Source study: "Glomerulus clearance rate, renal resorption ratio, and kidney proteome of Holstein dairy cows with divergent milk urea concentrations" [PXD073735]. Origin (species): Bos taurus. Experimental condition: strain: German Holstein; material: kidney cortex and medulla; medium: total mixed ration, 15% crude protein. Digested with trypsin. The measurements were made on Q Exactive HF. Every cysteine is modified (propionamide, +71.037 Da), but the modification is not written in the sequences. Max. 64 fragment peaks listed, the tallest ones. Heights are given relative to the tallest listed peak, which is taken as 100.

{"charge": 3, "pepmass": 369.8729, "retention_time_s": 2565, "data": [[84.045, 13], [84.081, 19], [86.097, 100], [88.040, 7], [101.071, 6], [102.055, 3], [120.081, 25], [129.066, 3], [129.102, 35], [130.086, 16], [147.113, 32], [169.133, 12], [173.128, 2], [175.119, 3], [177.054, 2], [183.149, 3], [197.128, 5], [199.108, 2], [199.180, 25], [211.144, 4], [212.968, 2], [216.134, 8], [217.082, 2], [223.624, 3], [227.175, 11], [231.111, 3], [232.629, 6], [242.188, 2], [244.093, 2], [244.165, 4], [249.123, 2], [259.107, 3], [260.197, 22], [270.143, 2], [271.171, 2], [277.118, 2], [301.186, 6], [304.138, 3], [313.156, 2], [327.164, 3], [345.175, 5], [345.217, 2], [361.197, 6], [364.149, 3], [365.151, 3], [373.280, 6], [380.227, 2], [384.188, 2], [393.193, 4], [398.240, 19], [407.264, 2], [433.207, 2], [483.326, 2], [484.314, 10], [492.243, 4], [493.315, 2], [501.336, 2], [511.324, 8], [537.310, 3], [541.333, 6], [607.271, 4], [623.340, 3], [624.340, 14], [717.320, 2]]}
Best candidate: SKEFDQIIK (0.99)
Theoretical neutral mass: 1106.5972 Da | Explained intensity: 72% | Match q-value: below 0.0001 | Protein match: Fumarate hydratase, mitochondrial (FH, Q148D3) | Position in protein: 222-230 | Protein's organism: Bos taurus
Marked peaks: {"y1": 147.113, "y2": 260.197, "y3": 373.280, "y4": 501.336, "b2": 216.134, "b3": 345.175, "b4": 492.243, "b5": 607.271, "b5^2+": 304.138, "y1-H2O": 129.102, "y1-NH3": 130.086, "y2-H2O": 242.188, "y4-H2O": 483.326, "y4-NH3": 484.314, "b2-NH3": 199.108, "b3-H2O": 327.164, "b6-H2O": 717.320, "int. II-CO": 199.180, "int. II": 227.175, "int. DQ": 244.093, "int. EF-CO": 249.123, "int. EF-H2O": 259.107, "int. EF": 277.118, "immonium E-H2O": 84.045, "immonium K-NH3": 84.081, "immonium L/I": 86.097, "immonium D": 88.040, "immonium Q": 101.071, "immonium E": 102.055, "immonium F": 120.081}